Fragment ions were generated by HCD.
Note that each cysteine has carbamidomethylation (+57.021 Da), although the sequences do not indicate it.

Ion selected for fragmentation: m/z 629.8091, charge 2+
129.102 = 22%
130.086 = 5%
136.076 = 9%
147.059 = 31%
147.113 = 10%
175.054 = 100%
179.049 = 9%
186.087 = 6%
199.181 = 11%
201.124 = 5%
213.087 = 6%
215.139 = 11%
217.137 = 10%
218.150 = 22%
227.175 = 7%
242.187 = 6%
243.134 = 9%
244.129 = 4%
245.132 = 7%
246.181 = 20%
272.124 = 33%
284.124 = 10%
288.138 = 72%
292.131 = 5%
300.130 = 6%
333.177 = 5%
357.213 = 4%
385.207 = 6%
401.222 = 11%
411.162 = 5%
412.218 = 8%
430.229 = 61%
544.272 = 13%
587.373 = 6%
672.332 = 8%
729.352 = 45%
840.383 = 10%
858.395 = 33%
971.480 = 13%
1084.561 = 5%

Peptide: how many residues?
A total of 12 residues.

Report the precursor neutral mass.
Computed: 1257.604 Da. Method: (m/z − 1.00728) × 2.

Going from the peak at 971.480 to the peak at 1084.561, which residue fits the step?
Difference 113.081, in line with leucine or isoleucine (L/I) (residue mass 113.084).

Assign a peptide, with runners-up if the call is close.
[+43.0058]-MLLEGGANPDAK, 0.99

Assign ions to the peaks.
129.102,y1-H2O
130.086,y1-NH3
147.059,a1
147.113,y1
175.054,b1
186.087,int. AN
199.181,int. LL-CO
201.124,y2-NH3
213.087,int. PD
215.139,int. LE-CO
218.150,y2
227.175,int. LL
243.134,int. LE
284.124,int. PDA
288.138,b2
300.130,int. GGAN
333.177,y3
401.222,b3
412.218,y4-H2O
430.229,y4
544.272,y5
672.332,y7
729.352,y8
840.383,y9-H2O
858.395,y9
971.480,y10
1084.561,y11

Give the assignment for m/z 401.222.
That peak, m/z 401.222, is b3: the first 3 residues (MLL), charge 1+.

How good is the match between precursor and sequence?
Compared with the calculated m/z (629.8084), the error amounts to +1.0 ppm.

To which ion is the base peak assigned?
You are looking at b1 at m/z 175.054, which corresponds to the first residue (M), charge 1+.